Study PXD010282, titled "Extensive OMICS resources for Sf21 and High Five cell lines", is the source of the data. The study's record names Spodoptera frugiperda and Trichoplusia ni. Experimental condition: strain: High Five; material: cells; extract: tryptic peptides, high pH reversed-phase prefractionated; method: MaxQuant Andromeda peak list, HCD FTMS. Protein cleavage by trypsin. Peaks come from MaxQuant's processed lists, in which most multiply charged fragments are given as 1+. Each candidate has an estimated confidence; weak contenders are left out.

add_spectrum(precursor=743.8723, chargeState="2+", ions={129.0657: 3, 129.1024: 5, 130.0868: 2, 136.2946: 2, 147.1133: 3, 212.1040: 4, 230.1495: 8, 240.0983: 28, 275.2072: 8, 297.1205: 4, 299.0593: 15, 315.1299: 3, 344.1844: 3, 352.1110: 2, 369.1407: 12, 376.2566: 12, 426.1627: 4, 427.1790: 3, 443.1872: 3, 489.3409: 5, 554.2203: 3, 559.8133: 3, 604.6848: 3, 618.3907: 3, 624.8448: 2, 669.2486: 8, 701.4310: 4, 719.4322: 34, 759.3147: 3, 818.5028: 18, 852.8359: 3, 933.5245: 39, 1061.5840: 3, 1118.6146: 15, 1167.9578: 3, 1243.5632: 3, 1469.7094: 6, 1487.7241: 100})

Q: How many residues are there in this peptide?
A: Length: 13 residues.

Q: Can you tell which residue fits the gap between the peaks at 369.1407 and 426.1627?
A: Gap of 57.0220 observed, consistent with residue mass 57.0215 for glycine (G).

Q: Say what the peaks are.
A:
147.1133	y1 +K
275.2072	y2 +K
376.2566	y3 +T
489.3409	y4 +L
618.3907	y5 +E
719.4322	y6 +T
818.5028	y7 +V
933.5245	y8 +D
1061.5840	y9 +Q
1118.6146	y10 +G
559.8133	y10(2+)
240.0983	b2 +[Gln->pyro-Glu]-QQ
369.1407	b3 +E
426.1627	b4 +G
554.2203	b5 +Q
669.2486	b6 +D
129.1024	y1-H2O
130.0868	y1-NH3
352.1110	b3-NH3
212.1040	a2
230.1495	int TK
297.1205	int QEG-H2O
315.1299	int QEG
344.1844	int TEL
443.1872	int QEGQ

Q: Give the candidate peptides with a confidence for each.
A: [Gln->pyro-Glu]-QQEGQDVTELTKK
ID confidence: firm

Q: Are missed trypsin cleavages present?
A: Number missed: 1, directly after K12.

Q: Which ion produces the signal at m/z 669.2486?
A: m/z 669.2486: b6, the first 6 residues (QQEGQD), charge 1+.

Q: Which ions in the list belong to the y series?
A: y1, y2, y3, y4, y5, y6, y7, y8, y9 and y10.

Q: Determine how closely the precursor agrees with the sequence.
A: Theory gives m/z 743.8728; the error is then -0.7 ppm.